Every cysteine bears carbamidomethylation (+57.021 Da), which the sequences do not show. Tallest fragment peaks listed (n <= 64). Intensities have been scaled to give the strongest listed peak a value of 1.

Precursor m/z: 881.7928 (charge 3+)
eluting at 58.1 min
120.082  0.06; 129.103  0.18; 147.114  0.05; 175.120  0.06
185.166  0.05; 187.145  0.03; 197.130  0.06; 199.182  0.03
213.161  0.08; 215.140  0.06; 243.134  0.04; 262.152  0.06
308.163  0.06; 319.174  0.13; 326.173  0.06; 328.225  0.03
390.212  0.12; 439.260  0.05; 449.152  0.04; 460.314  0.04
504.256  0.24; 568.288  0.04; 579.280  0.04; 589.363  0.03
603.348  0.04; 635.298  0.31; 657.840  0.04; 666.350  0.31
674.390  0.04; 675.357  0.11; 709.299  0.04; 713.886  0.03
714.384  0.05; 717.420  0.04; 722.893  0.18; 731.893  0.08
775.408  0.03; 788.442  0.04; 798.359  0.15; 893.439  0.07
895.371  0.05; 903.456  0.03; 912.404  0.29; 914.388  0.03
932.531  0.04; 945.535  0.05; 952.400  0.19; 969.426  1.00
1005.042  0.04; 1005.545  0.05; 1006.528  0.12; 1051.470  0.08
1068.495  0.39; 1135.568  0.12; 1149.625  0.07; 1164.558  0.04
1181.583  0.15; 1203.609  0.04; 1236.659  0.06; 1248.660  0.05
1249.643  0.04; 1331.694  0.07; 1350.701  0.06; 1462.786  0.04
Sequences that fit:
#1 KSESFSNLLEITLLVGNYMNAGSR | high
Mods: none | Theoretical neutral mass: 2642.3374 Da | Precursor mass error: +7.2 ppm | Share of listed intensity explained: 80% | Source protein: Protein diaphanous homolog 1 (DIAPH1, O60610) | Organism: Homo sapiens | Precursor neutral mass: 2642.357 Da | Residues the ladder does not order: K1-F5, S6-L8
Matched peaks:
120.08: Imm-F
175.12: y1
185.17: int LV-CO
187.15: int IT-CO
197.13: int IT-H2O
213.16: int LV
215.14: int IT
243.13: int LE
262.15: y2
319.17: y3
328.23: int ITL
390.21: y4
504.26: y5
568.29: b10++
579.28: b5
635.30: y6
666.35: b12-H2O++
675.36: b12++
722.89: b13-H2O++
731.89: b13++
788.44: b14++
798.36: y7
893.44: b8
895.37: y8-NH3
912.40: y8
952.40: y9-NH3
969.43: y9
1005.04: b18++
1005.55: b18++ isotope
1006.53: b9
1051.47: y10-NH3
1068.50: y10
1135.57: b10
1164.56: y11-NH3
1181.58: y11
1248.66: b11
1331.69: b12-H2O
1462.79: b13

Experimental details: The sample was prepared from Homo sapiens. Proteolysis was carried out with trypsin. Fragmentation = HCD.